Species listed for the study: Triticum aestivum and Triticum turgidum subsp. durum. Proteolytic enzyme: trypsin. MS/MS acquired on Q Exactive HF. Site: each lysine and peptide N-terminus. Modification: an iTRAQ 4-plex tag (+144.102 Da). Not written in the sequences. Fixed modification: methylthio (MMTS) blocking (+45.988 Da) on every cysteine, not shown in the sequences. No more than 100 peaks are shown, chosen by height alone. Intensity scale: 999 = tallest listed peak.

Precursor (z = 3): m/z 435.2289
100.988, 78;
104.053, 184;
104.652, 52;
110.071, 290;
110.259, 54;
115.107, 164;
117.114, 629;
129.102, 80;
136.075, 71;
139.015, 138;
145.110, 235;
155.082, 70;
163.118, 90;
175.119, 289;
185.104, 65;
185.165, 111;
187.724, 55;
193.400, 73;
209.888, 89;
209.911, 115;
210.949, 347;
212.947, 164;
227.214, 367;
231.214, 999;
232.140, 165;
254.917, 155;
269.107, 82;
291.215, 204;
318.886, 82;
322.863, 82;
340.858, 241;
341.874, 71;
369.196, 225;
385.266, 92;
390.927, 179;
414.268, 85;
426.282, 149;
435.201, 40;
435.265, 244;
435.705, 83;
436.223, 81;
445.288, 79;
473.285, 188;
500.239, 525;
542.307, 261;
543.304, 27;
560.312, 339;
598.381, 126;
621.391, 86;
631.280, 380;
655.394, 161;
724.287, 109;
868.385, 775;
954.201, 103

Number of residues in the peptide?
The peptide is 10 residues long.

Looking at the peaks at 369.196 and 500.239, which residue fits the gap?
Observed difference: 131.043. Matching residue: methionine (M). Residue mass: 131.040.

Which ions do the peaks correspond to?
104.053 (imm. M) | 110.071 (imm. H) | 115.107 (tag reporter) | 117.114 (tag reporter) | 145.110 (tag ion) | 175.119 (y1) | 185.104 (y3^2) | 232.140 (y2) | 369.196 (y3) | 445.288 (a3) | 473.285 (b3) | 500.239 (y4) | 542.307 (b4-H2O) | 560.312 (b4) | 631.280 (y5) | 655.394 (b5-H2O)

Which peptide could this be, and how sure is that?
{"LTNSLMMHGR": "very strong"}

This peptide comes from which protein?
Small ribosomal subunit protein uS7c (TRITD_3Av1G024650, A0A9R0VFG0, Triticum turgidum), residues 167 to 176 (shared; other genes: 4).

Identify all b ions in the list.
b3 and b4.

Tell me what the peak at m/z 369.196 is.
m/z: 369.196 | Ion: y3 | Description: the last 3 residues (HGR), charge 1+

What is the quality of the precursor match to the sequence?
Calculated m/z: 435.2292; error: -0.7 ppm.